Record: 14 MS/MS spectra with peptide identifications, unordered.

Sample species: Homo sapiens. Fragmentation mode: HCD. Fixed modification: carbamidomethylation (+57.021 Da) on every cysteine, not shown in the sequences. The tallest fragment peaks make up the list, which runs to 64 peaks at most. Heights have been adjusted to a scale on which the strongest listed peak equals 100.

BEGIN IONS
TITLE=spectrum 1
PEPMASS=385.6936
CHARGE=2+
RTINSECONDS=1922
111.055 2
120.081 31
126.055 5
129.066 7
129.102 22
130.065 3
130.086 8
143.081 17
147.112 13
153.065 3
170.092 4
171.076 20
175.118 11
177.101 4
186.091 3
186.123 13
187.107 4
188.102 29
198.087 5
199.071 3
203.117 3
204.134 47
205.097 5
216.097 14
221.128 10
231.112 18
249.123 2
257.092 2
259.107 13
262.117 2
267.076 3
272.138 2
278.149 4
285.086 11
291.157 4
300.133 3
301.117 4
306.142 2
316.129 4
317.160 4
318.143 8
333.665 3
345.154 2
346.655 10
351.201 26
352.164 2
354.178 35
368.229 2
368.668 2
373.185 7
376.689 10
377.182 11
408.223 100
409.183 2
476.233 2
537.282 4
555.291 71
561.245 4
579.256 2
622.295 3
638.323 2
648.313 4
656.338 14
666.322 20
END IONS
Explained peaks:
120.08,imm F
129.10,y1-H2O
130.09,y1-NH3
147.11,y1
177.10,FG-CO internal
186.12,y2-H2O
187.11,y2-NH3
188.10,a2
198.09,b2-H2O
199.07,b2-NH3
204.13,y2
205.10,FG internal
216.10,b2
221.13,TF-CO internal
231.11,TF-H2O internal
249.12,TF internal
262.12,GFG internal
278.15,y5^2
306.14,TFG internal
345.15,b3-H2O
351.20,y3
352.16,FGF internal
376.69,parent-H2O^2
377.18,parent-NH3^2
408.22,y4
409.18,FGFG internal
555.29,y5
638.32,y6-H2O
656.34,y6
Peptide matches:
* NTFGFGK | 99%
PTMs: none
Source protein: OX-2 membrane glycoprotein (CD200, P41217)

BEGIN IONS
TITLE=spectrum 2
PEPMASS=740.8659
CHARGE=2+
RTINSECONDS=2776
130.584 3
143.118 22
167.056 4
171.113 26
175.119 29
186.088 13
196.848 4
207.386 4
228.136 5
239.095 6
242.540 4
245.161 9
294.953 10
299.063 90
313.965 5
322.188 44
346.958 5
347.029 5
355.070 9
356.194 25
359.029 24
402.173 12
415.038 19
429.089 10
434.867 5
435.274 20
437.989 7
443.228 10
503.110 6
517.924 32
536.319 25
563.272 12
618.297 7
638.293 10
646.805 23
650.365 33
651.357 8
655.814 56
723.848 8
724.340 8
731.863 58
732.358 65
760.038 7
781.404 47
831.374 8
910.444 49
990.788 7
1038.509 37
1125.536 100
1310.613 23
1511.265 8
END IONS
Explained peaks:
143.12,a2
171.11,b2
175.12,y1
186.09,GQ internal
228.14,b3
322.19,y2
356.19,b4
435.27,y3
443.23,b5
536.32,y4
563.27,y9^2
618.30,y10-H2O^2
646.81,y11-H2O^2
650.37,y5
655.81,y11^2
731.86,parent-H2O^2
732.36,parent-NH3^2
781.40,y6
831.37,b8
910.44,y7
1038.51,y8
1125.54,y9
1310.61,y11
Peptide matches:
* GIGQSQEMNTLFR | 99%
PTMs: none

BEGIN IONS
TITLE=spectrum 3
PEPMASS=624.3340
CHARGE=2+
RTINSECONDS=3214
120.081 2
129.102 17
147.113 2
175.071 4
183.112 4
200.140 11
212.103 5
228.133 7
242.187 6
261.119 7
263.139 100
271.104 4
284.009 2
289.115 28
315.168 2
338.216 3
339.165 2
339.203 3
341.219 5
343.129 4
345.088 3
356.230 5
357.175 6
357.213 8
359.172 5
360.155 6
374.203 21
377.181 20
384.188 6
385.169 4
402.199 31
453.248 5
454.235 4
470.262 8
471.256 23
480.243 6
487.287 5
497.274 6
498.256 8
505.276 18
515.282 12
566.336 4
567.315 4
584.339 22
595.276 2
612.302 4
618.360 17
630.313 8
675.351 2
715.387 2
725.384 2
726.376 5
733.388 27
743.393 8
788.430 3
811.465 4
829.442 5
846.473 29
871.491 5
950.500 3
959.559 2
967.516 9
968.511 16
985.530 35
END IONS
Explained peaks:
120.08,imm F
175.07,b2
200.14,NL-CO internal
212.10,NP internal
228.13,NL internal
242.19,LK internal
261.12,a3
263.14,y2
271.10,b3-H2O
289.12,b3
315.17,SNL internal
341.22,NLL internal
356.23,LKN internal
357.21,DLK internal
359.17,y3-H2O
360.16,y3-NH3
374.20,a4
377.18,y3
384.19,b4-H2O
385.17,b4-NH3
402.20,b4
471.26,DLKN internal
487.29,a5
497.27,b5-H2O
498.26,b5-NH3
505.28,y4
515.28,b5
612.30,b6-H2O
618.36,y5
630.31,b6
725.38,b7-H2O
733.39,y6
743.39,b7
829.44,y7-NH3
846.47,y7
871.49,b8
959.56,y8
967.52,b9-H2O
968.51,b9-NH3
985.53,b9
Peptide matches:
* SSNLLDLKNPF | 99%
PTMs: none
Source protein: Histone-arginine methyltransferase CARM1 (CARM1, Q86X55)

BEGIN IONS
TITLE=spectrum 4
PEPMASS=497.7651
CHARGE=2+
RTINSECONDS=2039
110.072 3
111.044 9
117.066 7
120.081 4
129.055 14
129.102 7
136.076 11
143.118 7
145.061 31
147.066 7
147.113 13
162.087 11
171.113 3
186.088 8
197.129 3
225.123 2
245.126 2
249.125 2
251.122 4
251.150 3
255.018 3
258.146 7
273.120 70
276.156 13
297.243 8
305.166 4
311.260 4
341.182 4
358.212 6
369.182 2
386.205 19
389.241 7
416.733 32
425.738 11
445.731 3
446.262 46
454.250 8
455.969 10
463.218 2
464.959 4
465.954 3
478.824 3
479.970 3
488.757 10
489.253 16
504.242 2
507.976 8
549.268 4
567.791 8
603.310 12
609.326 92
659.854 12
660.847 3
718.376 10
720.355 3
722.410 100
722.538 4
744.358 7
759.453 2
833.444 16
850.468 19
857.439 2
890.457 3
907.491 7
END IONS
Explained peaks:
117.07,a2
129.10,y1-H2O
136.08,imm Y
143.12,GL-CO internal
145.06,b2
147.11,y1
171.11,GL internal
186.09,GQ internal
245.13,a3
258.15,y2-H2O
273.12,b3
276.16,y2
305.17,y5^2
358.21,a4
369.18,b4-NH3
386.21,b4
389.24,y3
416.73,y7-H2O^2
425.74,y7^2
445.73,y8-NH3^2
446.26,y4
454.25,y8^2
463.22,YGLE internal
488.76,parent-H2O^2
489.25,parent-NH3^2
549.27,b5
609.33,y5
722.41,y6
833.44,y7-NH3
850.47,y7
890.46,y8-NH3
907.49,y8
Peptide matches:
* SGQLYGLEK | 99%
PTMs: none
Source protein: La-related protein 1B (LARP1B, Q659C4)

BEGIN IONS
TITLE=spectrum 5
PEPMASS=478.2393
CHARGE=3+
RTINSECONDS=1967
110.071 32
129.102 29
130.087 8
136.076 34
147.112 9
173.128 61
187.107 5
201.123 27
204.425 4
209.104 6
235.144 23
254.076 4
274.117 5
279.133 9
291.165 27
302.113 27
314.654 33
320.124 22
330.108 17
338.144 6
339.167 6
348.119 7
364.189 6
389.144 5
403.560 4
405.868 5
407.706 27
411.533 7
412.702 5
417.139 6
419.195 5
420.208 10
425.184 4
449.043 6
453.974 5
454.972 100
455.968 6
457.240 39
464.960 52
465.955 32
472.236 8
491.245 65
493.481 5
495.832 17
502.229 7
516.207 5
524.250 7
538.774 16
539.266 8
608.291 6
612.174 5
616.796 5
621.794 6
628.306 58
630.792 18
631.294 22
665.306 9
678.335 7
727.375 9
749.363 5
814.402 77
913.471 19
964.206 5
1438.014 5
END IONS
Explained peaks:
110.07,imm H
129.10,y1-H2O
130.09,y1-NH3
136.08,imm Y
147.11,y1
187.11,y2-NH3
209.10,HA internal
291.17,y3
314.65,y6^2
338.14,HAE internal
339.17,b3-H2O
364.19,y7^2
407.71,y8^2
420.21,y4
457.24,y9^2
472.24,parent-H2O^3
491.25,y5
502.23,b4-H2O
538.77,y10^2
628.31,y6
630.79,y12-NH3^2
631.29,y12-NH3^2 13C
727.38,y7
814.40,y8
913.47,y9
Peptide matches:
* (+42.01)-LSNYVSVHAESGK | 99%
PTMs: acetylation on the N-terminus
Source protein: Protocadherin alpha-1 (PCDHA1, Q9Y5I3)

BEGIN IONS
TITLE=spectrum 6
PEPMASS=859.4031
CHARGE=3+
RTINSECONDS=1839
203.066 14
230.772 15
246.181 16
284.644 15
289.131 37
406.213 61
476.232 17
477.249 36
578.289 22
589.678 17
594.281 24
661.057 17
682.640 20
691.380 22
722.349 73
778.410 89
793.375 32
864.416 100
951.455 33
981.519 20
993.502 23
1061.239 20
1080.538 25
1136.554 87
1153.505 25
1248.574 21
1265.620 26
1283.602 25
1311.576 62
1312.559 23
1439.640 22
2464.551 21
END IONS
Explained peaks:
203.07,SD internal
246.18,y2
289.13,b6-NH3^2
406.21,y3
476.23,b10^2
477.25,y4
578.29,y5
594.28,b6
691.38,y6
722.35,b7
778.41,y7
793.38,b8
864.42,b9
951.46,b10
1136.55,y11
1153.51,b12
1311.58,b14
1439.64,b15
Peptide matches:
* KGGSYTQAASSDSAQGSDVSLTACKV at M+1 | 90%
PTMs: only the fixed ones
Source protein: HLA class I histocompatibility antigen, A alpha chain (HLA-A, P04439)

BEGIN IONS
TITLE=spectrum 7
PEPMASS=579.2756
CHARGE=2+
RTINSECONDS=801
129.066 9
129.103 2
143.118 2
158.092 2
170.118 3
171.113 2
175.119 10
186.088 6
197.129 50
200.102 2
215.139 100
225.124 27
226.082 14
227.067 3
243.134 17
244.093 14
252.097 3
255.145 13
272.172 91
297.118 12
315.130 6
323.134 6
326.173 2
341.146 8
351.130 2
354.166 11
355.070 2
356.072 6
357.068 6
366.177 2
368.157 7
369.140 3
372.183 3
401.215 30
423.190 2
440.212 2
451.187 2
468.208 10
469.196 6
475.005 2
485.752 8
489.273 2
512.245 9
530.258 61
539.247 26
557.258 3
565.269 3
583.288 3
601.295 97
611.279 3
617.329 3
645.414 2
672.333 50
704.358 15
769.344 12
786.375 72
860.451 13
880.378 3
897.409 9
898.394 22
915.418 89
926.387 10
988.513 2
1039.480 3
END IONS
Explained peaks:
158.09,y1-NH3
175.12,y1
186.09,NA internal
215.14,a2
225.12,b2-H2O
226.08,EN-H2O internal
243.13,b2
244.09,EN internal
255.15,y2-NH3
272.17,y2
297.12,ENA-H2O internal
315.13,ENA internal
354.17,b3-H2O
401.22,y3
468.21,b4-H2O
469.20,b4-NH3
512.25,y4-H2O
530.26,y4
539.25,b5-H2O
557.26,b5
583.29,y5-H2O
601.30,y5
672.33,y6
769.34,y7-NH3
786.38,y7
897.41,y8-H2O
898.39,y8-NH3
915.42,y8
Peptide matches:
* Q(+0.98)IENAAEEPR | 99%
PTMs: deamidation on Q1
Source protein: Ubiquitin carboxyl-terminal hydrolase 47 (USP47, Q96K76)

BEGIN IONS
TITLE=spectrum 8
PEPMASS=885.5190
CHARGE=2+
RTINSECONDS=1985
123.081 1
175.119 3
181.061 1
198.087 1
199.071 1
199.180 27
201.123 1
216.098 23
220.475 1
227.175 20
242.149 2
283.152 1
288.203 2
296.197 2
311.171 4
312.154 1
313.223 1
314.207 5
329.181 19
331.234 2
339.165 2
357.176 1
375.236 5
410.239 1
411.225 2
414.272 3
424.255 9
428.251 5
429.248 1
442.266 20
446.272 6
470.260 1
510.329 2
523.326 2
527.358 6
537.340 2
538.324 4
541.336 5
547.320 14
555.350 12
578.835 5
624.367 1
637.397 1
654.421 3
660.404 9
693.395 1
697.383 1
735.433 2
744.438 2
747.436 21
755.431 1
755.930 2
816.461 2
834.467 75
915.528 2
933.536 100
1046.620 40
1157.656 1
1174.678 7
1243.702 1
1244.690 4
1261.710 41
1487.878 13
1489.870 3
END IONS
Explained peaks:
175.12,y1
199.18,LI-CO internal
201.12,SI internal
227.18,LI internal
242.15,QI internal
288.20,y2
375.24,y3
428.25,QIVS internal
429.25,y4-NH3
446.27,y4
547.32,y5
578.84,y11-H2O^2
660.40,y6
747.44,y7
816.46,y8-H2O
834.47,y8
915.53,y9-H2O
933.54,y9
1046.62,y10
1157.66,y11-NH3
1174.68,y11
Peptide matches:
* (+42.01)-NRLIGQIVSSITASLR | 99%
PTMs: acetylation on the N-terminus

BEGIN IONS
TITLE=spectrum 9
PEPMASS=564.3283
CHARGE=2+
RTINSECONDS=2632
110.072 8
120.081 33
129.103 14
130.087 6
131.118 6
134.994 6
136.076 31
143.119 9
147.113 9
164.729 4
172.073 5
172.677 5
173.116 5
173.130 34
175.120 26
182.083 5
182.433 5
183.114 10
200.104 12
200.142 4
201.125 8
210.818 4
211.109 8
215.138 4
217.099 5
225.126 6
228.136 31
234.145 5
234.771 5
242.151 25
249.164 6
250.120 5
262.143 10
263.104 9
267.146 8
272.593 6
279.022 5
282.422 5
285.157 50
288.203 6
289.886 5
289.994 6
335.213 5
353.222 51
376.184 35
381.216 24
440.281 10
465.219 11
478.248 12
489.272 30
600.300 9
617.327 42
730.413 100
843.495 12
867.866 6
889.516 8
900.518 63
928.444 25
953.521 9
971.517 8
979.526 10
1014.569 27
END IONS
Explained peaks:
129.10,y1-H2O
130.09,y1-NH3
147.11,y1
172.07,NG internal
200.14,a2
211.11,b2-NH3
228.14,b2
242.15,LQ internal
262.14,y2
267.15,b3-H2O
285.16,b3
376.18,y3
381.22,b4-NH3
489.27,y4
600.30,y5-NH3
617.33,y5
730.41,y6
843.50,y7
900.52,y8
1014.57,y9
Peptide matches:
* LNGLLQINDK | 99%
PTMs: none
Source protein: Origin recognition complex subunit 4 (ORC4, O43929)

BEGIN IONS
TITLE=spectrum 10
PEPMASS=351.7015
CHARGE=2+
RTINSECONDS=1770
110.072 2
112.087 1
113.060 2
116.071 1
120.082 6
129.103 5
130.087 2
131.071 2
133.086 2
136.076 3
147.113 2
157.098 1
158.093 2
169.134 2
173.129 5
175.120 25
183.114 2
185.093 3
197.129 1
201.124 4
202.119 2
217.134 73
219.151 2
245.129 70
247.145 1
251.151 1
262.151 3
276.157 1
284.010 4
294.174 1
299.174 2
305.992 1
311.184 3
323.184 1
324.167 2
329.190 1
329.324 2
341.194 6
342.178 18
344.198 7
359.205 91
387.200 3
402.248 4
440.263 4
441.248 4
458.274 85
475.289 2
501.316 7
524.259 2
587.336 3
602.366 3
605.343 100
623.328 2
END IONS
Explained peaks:
112.09,imm R-NH3
120.08,imm F
157.10,PS-CO internal
158.09,y1-NH3
169.13,VP-CO internal
175.12,y1
185.09,PS internal
197.13,VP internal
217.13,a2
219.15,FV-CO internal
245.13,b2
247.15,FV internal
262.15,y2
341.19,y3-H2O
342.18,y3-NH3
344.20,b3
359.21,y3
440.26,y4-H2O
441.25,b4
458.27,y4
587.34,y5-H2O
605.34,y5
Peptide matches:
* PFVPSR | 98%
PTMs: none

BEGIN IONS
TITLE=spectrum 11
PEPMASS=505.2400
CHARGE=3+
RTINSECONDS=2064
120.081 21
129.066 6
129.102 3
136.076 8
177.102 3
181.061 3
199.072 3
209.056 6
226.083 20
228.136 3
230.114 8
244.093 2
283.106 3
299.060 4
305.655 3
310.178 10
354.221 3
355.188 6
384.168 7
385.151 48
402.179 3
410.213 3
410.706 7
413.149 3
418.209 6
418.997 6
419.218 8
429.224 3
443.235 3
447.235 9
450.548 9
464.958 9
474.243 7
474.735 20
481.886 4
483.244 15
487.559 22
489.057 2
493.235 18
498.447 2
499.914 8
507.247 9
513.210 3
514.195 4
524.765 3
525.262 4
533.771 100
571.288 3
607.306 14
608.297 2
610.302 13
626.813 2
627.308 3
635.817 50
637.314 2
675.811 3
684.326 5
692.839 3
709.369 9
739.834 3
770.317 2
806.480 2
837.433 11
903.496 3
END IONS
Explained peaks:
120.08,imm F
136.08,imm Y
226.08,b2-H2O
228.14,QV internal
230.11,TQ internal
244.09,b2
283.11,b3-H2O
305.66,y4^2
310.18,y2
355.19,y5^2
410.71,y6-NH3^2
419.22,y6^2
429.22,y3-H2O
447.24,y3
474.74,y7-NH3^2
483.24,y7^2
524.77,y8-H2O^2
525.26,y8-NH3^2
533.77,y8^2
607.31,y9^2
610.30,y4
626.81,y10-H2O^2
627.31,y10-NH3^2
635.82,y10^2
684.33,y11-NH3^2
692.84,y11^2
709.37,y5
837.43,y6
Peptide matches:
* ENGFTQQVYHKY | 99%
PTMs: none
Source protein: La-related protein 1B (LARP1B, Q659C4)

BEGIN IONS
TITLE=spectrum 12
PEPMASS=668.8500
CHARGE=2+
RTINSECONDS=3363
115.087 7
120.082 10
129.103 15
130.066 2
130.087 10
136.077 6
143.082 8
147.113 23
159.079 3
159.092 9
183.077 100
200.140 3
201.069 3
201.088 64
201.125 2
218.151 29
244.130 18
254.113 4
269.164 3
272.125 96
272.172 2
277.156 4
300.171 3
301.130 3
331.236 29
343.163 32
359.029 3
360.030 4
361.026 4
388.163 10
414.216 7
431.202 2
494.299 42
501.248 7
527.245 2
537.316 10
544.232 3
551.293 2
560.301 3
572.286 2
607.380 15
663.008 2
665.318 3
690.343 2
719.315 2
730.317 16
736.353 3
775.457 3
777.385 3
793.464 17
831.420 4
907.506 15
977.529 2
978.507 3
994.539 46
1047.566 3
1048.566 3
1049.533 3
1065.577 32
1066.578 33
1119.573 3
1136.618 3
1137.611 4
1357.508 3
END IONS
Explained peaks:
115.09,AA-CO internal
129.10,y1-H2O
130.09,y1-NH3
136.08,imm Y
143.08,AA internal
147.11,y1
159.08,AS internal
159.09,imm W
183.08,b2-H2O
200.14,y2-H2O
201.09,b2
201.13,y2-NH3
218.15,y2
244.13,a3
254.11,b3-H2O
272.13,b3
277.16,LY internal
300.17,WL internal
301.13,NW internal
331.24,y3
343.16,b4
388.16,SNW internal
414.22,NWL internal
494.30,y4
501.25,SNWL internal
560.30,y10-NH3^2
607.38,y5
730.32,b7
793.46,y6
907.51,y7
994.54,y8
1047.57,y9-H2O
1048.57,y9-H2O 13C
1065.58,y9
1066.58,y9 13C
1136.62,y10
Peptide matches:
* (+42.01)-SAAASNWLYLAK | 99%
PTMs: acetylation on the N-terminus
Source protein: Protein Wnt-4 (WNT4, P56705)

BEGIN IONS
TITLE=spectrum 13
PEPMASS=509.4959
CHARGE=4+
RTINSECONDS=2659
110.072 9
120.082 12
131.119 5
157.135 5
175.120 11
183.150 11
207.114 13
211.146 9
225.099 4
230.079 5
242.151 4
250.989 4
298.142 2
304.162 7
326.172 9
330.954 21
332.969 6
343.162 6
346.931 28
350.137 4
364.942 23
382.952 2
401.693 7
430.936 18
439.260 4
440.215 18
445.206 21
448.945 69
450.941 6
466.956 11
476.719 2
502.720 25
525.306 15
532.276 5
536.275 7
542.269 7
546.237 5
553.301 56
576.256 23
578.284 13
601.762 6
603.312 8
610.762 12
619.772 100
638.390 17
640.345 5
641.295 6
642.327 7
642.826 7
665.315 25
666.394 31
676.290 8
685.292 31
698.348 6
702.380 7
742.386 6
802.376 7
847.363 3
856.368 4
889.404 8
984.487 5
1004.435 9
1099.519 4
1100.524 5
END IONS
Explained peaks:
110.07,imm H
120.08,imm F
175.12,y1
183.15,a2
211.15,b2
225.10,SH internal
230.08,DN internal
304.16,y2
326.17,PID internal
343.16,IDN internal
350.14,SFD internal
401.69,y6^2
439.26,b4
440.22,PIDN internal
445.21,y7^2
502.72,y8^2
525.31,a5
536.28,b5-NH3
553.30,b5
576.26,y9^2
578.28,y4
610.76,y10-H2O^2
619.77,y10^2
641.30,y16^3
665.32,y5
676.29,y11-H2O^2
685.29,y11^2
802.38,y6
847.36,y14-H2O^2
856.37,y14^2
889.40,y7
1004.44,y8
Peptide matches:
* IPIDNIMSFDSHSHHER | 99%
PTMs: none
Source protein: Neurogenic differentiation factor 1 (NEUROD1, Q13562)

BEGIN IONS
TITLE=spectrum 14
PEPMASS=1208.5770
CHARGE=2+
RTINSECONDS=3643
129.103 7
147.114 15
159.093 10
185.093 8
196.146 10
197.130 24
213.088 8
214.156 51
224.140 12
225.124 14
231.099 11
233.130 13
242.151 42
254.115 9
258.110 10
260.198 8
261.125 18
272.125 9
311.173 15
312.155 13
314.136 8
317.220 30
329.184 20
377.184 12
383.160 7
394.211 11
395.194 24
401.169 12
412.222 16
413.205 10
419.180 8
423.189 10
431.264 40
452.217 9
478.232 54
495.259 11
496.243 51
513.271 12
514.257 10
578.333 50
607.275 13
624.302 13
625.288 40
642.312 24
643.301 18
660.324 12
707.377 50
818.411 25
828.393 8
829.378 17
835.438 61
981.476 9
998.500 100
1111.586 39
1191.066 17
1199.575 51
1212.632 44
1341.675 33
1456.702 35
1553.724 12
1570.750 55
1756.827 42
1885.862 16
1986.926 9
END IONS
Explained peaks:
129.10,y1-H2O
147.11,y1
159.09,imm W
213.09,TE-H2O internal
214.16,a2
224.14,b2-H2O
225.12,b2-NH3
231.10,TE internal
242.15,b2
258.11,QE internal
260.20,y2
311.17,b3-H2O
312.16,b3-NH3
317.22,y3
329.18,b3
412.22,b4-H2O
413.21,b4-NH3
419.18,STTE internal
431.26,y4
513.27,b5-H2O
514.26,b5-NH3
578.33,y5
642.31,b6-H2O
643.30,b6-NH3
660.32,b6
707.38,y6
818.41,y7-NH3
828.39,b7-H2O
829.38,b7-NH3
835.44,y7
981.48,y8-NH3
998.50,y8
1111.59,y9
1199.58,parent-H2O^2
1212.63,y10
1341.68,y11
1456.70,y12
1553.72,y13-NH3
1570.75,y13
1756.83,y14
1885.86,y15
1986.93,y16
Peptide matches:
* QLSTTEWNDETLYQEFNGLK | 99%
PTMs: none
Source protein: Chitotriosidase-1 (CHIT1, Q13231)